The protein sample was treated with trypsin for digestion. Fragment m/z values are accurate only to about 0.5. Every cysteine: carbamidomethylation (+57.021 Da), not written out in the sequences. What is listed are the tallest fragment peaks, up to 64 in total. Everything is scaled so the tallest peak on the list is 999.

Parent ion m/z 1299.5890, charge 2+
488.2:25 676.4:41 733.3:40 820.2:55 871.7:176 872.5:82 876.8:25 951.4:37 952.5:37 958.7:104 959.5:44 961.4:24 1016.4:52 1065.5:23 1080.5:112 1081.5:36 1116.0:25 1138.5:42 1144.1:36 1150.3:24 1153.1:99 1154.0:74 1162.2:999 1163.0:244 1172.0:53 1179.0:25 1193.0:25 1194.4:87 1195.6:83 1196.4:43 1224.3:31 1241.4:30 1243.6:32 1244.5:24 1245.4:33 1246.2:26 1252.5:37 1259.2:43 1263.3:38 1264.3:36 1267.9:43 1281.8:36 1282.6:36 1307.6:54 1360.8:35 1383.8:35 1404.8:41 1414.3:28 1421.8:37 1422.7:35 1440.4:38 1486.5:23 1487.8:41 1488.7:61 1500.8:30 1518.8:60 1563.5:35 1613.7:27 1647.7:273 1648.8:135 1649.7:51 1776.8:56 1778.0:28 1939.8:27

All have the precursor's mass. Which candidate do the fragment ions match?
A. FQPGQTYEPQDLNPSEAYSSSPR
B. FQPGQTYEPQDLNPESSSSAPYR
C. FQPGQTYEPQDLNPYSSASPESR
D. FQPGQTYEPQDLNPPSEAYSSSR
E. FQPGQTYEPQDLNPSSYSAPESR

Answer: C

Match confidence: 99%
Annotated peaks: 488.2: y(4) | 733.3: y(7) | 951.4: b(8) | 1080.5: y(10) | 1081.5: y(10) 13C | 1153.1: y(21)-H2O++ | 1162.2: y(21)++ | 1194.4: y(11) | 1307.6: y(12) | 1518.8: b(13) | 1647.7: y(15) | 1648.8: y(15) 13C | 1776.8: y(16) | 1778.0: y(16) 13C | 1939.8: y(17)